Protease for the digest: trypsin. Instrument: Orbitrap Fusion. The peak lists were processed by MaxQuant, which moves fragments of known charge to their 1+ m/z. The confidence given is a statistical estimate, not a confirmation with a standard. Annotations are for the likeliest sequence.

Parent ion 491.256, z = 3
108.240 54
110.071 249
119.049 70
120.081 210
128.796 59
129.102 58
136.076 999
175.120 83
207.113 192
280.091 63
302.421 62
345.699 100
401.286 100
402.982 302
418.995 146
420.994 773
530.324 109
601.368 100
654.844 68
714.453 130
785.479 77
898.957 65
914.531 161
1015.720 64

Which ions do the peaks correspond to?
136.076 = Imm-Y; 110.071 = Imm-H; 207.113 = a2; 914.531 = y8; 714.453 = y6; 530.324 = y4; 601.368 = y5; 401.286 = y3; 175.120 = y1; 785.479 = y7; 654.844 = y12²⁺

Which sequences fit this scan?
YADAHEAIAELLR
Posterior probability: 99%
Close rivals: none

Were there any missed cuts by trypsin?
Missed cleavages: none.